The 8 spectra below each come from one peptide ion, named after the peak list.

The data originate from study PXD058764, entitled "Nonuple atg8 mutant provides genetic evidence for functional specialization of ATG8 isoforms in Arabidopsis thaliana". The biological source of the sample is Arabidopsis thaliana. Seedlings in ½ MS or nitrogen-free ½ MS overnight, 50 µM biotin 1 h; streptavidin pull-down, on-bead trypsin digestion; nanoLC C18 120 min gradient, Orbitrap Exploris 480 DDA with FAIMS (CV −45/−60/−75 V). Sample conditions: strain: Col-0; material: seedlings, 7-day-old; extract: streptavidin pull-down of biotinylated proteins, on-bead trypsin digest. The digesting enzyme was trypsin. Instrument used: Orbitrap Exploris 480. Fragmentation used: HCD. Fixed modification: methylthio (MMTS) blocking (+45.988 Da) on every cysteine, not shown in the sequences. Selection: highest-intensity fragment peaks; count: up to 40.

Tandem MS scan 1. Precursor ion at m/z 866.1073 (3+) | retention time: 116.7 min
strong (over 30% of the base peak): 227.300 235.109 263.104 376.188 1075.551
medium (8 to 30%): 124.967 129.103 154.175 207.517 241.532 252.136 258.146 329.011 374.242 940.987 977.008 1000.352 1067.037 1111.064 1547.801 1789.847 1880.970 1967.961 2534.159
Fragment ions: 374.242: y3 +VQK; 1547.801: y13; 1880.970: y15 +WF; 940.987: y15++; 1075.551: y18++ +PTA; 1111.064: y19++ +A; 263.104: b2 +DF; 376.188: b3 +L; 129.103: y1-H2O; 258.146: y2-NH3; 1067.037: y18-NH3++; 235.109: a2
Sequence: DFLAPTAWFEDGLRPEYTIVQK (0.90)
Cleavages seen: 6 of 21 | Order not shown by the fragments: D1-F2, P5-A7, W8-F9, E10-I19, V20-K22

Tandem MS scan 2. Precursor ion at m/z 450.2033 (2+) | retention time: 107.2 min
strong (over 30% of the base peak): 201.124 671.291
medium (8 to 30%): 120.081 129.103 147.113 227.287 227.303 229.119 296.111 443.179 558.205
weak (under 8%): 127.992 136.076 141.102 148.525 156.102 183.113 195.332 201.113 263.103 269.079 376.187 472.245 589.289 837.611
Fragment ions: 147.113: y1 +K; 296.111: y2 +C; 443.179: y3 +F; 558.205: y4 +D; 671.291: y5 +I; 229.119: b2 +DL; 129.103: y1-H2O; 201.124: a2; 263.103: internal DF; 376.187: internal IDF; 120.081: imm. F
Sequence: DLIDFCK (0.99)
Cleavages seen: 5 of 6 | Order not shown by the fragments: D1-L2

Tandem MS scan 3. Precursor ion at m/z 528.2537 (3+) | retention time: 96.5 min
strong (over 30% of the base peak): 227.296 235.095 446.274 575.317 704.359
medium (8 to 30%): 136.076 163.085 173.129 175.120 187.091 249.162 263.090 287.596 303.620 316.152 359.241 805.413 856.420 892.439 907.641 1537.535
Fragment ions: 175.120: y1 +R; 359.241: y3 +AL; 446.274: y4 +S; 575.317: y5 +E; 704.359: y6 +E; 805.413: y7 +T; 892.439: y8 +S; 263.090: b2 +CL; 235.095: a2; 316.152: internal LDS
Sequence: CLLDSLSTEESALR (0.99)
Cleavages seen: 8 of 13 | Order not shown by the fragments: C1-L2, L3-L6, A12-L13

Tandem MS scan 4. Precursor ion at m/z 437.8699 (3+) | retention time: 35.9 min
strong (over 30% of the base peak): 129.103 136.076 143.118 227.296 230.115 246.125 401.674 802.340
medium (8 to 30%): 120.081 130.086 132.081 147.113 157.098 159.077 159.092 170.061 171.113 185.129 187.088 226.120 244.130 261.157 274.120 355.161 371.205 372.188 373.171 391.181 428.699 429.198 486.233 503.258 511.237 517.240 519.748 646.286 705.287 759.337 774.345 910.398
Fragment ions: 147.113: y1 +K; 261.157: y2 +N; 503.258: y4 +NQ; 910.398: y7 +DEY; 519.748: y8++ +K; 274.120: b2 +SW; 517.240: b4 +KD; 646.286: b5 +E; 129.103: y1-H2O; 130.086: y1-NH3; 244.130: y2-NH3; 371.205: y3-H2O; 372.188: y3-NH3; 486.233: y4-NH3; 511.237: y8-NH3++; 246.125: a2; 355.161: internal KDE-H2O; 373.171: internal KDE; 136.076: imm. Y; 159.092: imm. W
Sequence: SWKDEYNQNK (0.99)
Cleavages seen: 7 of 9 | Order not shown by the fragments: S1-W2, N7-Q8

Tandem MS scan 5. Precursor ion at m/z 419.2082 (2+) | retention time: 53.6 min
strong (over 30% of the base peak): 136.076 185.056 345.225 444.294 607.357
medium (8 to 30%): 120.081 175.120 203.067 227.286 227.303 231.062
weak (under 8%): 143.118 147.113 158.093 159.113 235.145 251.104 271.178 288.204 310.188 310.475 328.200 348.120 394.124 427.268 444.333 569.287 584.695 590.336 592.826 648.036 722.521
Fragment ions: 175.120: y1 +R; 288.204: y2 +L; 345.225: y3 +G; 444.294: y4 +V; 607.357: y5 +Y; 231.062: b2 +DD; 394.124: b3 +Y; 158.093: y1-NH3; 271.178: y2-NH3; 328.200: y3-NH3; 427.268: y4-NH3; 590.336: y5-NH3; 203.067: a2; 136.076: imm. Y
Sequence: DDYVGLR (0.98)
Cleavages seen: 5 of 6 | Order not shown by the fragments: none

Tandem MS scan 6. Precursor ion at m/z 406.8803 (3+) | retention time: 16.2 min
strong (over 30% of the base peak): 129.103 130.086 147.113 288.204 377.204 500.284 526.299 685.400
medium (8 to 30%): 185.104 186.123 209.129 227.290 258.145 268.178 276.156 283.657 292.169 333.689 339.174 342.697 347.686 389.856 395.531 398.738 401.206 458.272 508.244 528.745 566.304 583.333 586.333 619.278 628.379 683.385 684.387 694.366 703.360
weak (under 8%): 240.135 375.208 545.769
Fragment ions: 147.113: y1 +K; 276.156: y2 +E; 377.204: y3 +T; 508.244: y4 +M; 545.769: y9++; 583.333: b5; 292.169: b5++; 129.103: y1-H2O; 130.086: y1-NH3; 258.145: y2-H2O; 619.278: y5-NH3; 268.178: b2-NH3; 566.304: b5-NH3; 283.657: b5-NH3++; 694.366: b6-NH3; 347.686: b6-NH3++; 401.206: precursor-NH3+++
Sequence: KRPSNQMTEK (0.99)
Cleavages seen: 6 of 9 | Order not shown by the fragments: R2-N5

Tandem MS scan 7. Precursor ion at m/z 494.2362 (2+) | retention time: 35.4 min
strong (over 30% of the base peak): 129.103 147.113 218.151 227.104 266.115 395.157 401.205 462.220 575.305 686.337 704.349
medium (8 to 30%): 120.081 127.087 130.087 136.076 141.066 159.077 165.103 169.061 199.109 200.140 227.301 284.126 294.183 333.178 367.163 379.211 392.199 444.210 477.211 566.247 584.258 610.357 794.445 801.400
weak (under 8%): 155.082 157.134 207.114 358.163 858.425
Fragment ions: 147.113: y1 +K; 218.151: y2 +A; 333.178: y3 +D; 462.220: y4 +E; 575.305: y5 +I; 704.349: y6 +E; 801.400: y7 +P; 401.205: y7++; 858.425: y8 +G; 284.126: b3 +EGP; 129.103: y1-H2O; 130.087: y1-NH3; 200.140: y2-H2O; 444.210: y4-H2O; 686.337: y6-H2O; 392.199: y7-H2O++; 169.061: b2-H2O; 266.115: b3-H2O; 395.157: b4-H2O; 159.077: a2; 127.087: internal GP-CO; 155.082: internal GP; 199.109: internal PE-CO; 227.104: internal PE; 358.163: internal IED; 584.258: internal PEIED
Sequence: EGPEIEDAK (0.99)
Cleavages seen: 8 of 8 | Order not shown by the fragments: none

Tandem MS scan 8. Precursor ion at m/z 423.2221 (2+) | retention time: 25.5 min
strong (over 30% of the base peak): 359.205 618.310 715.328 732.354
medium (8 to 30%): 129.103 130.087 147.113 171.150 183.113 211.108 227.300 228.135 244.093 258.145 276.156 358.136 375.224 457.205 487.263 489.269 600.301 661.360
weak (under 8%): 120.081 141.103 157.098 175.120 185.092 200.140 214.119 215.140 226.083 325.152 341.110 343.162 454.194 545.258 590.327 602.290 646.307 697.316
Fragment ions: 147.113: y1 +K; 276.156: y2 +E; 375.224: y3 +V; 489.269: y4 +N; 618.310: y5 +E; 732.354: y6 +N; 228.135: b2 +LN; 129.103: y1-H2O; 130.087: y1-NH3; 258.145: y2-H2O; 600.301: y5-H2O; 715.328: y6-NH3; 211.108: b2-NH3; 454.194: b4-NH3; 200.140: a2; 214.119: internal NV; 226.083: internal NE-H2O; 244.093: internal NE; 325.152: internal ENV-H2O; 343.162: internal ENV; 358.136: internal NEN; 457.205: internal NENV
Sequence: LNENVEK (0.99)
Cleavages seen: 6 of 6 | Order not shown by the fragments: none